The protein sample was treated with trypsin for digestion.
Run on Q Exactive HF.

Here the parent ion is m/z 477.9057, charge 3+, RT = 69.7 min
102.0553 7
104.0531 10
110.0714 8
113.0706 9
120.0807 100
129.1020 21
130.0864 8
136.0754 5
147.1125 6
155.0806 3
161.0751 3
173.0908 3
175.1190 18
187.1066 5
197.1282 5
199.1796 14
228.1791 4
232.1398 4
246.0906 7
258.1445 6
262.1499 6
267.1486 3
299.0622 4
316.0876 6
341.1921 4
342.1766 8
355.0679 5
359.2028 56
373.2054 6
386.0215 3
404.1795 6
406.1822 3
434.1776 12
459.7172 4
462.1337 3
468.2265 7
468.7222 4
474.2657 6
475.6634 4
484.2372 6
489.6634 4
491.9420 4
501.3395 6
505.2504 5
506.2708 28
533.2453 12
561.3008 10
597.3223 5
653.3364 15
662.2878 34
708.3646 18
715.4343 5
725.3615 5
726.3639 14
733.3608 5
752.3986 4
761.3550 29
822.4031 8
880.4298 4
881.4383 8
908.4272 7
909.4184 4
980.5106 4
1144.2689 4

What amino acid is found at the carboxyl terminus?
It is arginine (R).

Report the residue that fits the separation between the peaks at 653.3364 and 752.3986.
That is a gap of 99.0622, so it matches valine (V) (residue mass 99.0684).

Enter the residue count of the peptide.
Length: 13 residues.

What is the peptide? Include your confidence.
1. EAGGHVEVFFPSR (99%)

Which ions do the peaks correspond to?
102.06 a1; 110.07 imm H; 120.08 imm F; 173.09 a2; 175.12 y1; 262.15 y2; 341.19 y3-H2O; 342.18 y3-NH3; 359.20 y3; 434.18 b5-H2O; 506.27 y4; 533.25 b6-H2O; 653.34 y5; 662.29 b7-H2O; 752.40 y6; 761.36 b8-H2O; 881.44 y7; 908.43 b9-H2O; 980.51 y8

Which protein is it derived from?
Cardiolipin synthase (BATR1942_16250, A0ABN3ZFX8), residues 197 to 209.

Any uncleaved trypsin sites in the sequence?
None.

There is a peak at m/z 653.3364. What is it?
The ion observed at m/z 653.3364 is y5. It represents the last 5 residues (FFPSR), charge 1+.